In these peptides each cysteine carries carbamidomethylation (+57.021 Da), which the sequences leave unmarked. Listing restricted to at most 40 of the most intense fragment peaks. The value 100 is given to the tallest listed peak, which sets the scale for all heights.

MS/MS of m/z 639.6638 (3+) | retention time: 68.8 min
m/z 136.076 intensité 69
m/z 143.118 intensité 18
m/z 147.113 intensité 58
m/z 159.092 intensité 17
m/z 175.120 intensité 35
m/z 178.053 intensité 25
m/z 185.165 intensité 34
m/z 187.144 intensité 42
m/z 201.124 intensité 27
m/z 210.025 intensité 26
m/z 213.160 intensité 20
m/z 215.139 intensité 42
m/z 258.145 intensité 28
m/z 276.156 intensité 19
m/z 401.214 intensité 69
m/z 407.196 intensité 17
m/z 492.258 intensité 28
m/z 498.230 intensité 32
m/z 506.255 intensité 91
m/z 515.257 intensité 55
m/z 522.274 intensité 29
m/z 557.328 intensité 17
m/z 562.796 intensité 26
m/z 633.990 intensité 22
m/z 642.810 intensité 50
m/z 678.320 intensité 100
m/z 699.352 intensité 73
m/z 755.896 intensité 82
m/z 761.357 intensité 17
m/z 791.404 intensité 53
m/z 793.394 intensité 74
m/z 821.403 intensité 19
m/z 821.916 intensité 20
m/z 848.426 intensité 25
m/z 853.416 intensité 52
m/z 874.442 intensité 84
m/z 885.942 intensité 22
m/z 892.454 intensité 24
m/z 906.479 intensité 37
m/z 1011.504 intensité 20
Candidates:
  GAIREFAEHICLLMEK [0.99]
Molecular formula: C84H137N23O24S2
Monoisotopic mass: 1915.9648 Da
Precursor mass error: +2.5 ppm
Intensity explained: 46%
Cleavages seen: 8 of 15
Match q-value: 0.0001
Protein match: N-acylneuraminate cytidylyltransferase (CMAS, Q8NFW8)
Protein positions: 412-427
Organism: Homo sapiens
Residues the ladder does not order: G1-E8
Annotated peaks:
m/z 136.076 intensité 69 [?]
m/z 143.118 intensité 18 [?]
m/z 147.113 intensité 58 [y1+]
m/z 159.092 intensité 17 [?]
m/z 175.120 intensité 35 [?]
m/z 178.053 intensité 25 [?]
m/z 185.165 intensité 34 [?]
m/z 187.144 intensité 42 [?]
m/z 201.124 intensité 27 [?]
m/z 210.025 intensité 26 [?]
m/z 213.160 intensité 20 [?]
m/z 215.139 intensité 42 [?]
m/z 258.145 intensité 28 [y2-H2O+]
m/z 276.156 intensité 19 [y2+]
m/z 401.214 intensité 69 [?]
m/z 407.196 intensité 17 [y3+]
m/z 492.258 intensité 28 [?]
m/z 498.230 intensité 32 [?]
m/z 506.255 intensité 91 [b9++]
m/z 515.257 intensité 55 [?]
m/z 522.274 intensité 29 [y8++]
m/z 557.328 intensité 17 [?]
m/z 562.796 intensité 26 [b10++]
m/z 633.990 intensité 22 [p-NH3+++]
m/z 642.810 intensité 50 [b11++]
m/z 678.320 intensité 100 [?]
m/z 699.352 intensité 73 [b12++]
m/z 755.896 intensité 82 [b13++]
m/z 761.357 intensité 17 [?]
m/z 791.404 intensité 53 [?]
m/z 793.394 intensité 74 [y6+]
m/z 821.403 intensité 19 [?]
m/z 821.916 intensité 20 [?]
m/z 848.426 intensité 25 [?]
m/z 853.416 intensité 52 [?]
m/z 874.442 intensité 84 [b8+]
m/z 885.942 intensité 22 [b15++]
m/z 892.454 intensité 24 [?]
m/z 906.479 intensité 37 [y7+]
m/z 1011.504 intensité 20 [b9+]

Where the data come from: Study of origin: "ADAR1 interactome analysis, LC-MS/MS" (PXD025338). organism=Homo sapiens. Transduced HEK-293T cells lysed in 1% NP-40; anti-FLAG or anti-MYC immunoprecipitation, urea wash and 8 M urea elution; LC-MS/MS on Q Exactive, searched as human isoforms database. Sample details: strain: HEK-293T; material: cells. Digestion of the proteins employed trypsin. MS2 spectra: HCD, acquired on Q Exactive.